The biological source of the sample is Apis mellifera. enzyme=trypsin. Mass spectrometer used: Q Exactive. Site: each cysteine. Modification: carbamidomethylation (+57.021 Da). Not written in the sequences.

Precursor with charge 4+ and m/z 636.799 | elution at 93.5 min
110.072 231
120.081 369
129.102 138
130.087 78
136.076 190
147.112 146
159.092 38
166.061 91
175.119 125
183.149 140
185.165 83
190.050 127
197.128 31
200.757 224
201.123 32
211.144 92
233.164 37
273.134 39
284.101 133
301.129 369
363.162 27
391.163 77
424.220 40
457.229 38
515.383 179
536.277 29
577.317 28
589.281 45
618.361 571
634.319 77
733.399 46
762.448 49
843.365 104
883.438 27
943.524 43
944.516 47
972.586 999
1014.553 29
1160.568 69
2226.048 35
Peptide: HWGNSGSNFNEYHAPIVVEQMK
Probability correct: 60%
Close rivals: none in contention
Fragment assignments:
110.072 231 H immonium
120.081 369 F immonium
129.102 138 y1-H2O
130.087 78 y1-NH3
136.076 190 Y immonium
147.112 146 y1
159.092 38 W immonium
166.061 91 none
175.119 125 none
183.149 140 none
185.165 83 none
190.050 127 none
197.128 31 none
200.757 224 none
201.123 32 none
211.144 92 none
233.164 37 none
273.134 39 none
284.101 133 none
301.129 369 none
363.162 27 none
391.163 77 none
424.220 40 none
457.229 38 none
515.383 179 none
536.277 29 none
577.317 28 none
589.281 45 none
618.361 571 none
634.319 77 y5
733.399 46 y6
762.448 49 none
843.365 104 none
883.438 27 none
943.524 43 y8
944.516 47 none
972.586 999 none
1014.553 29 y9
1160.568 69 none
2226.048 35 none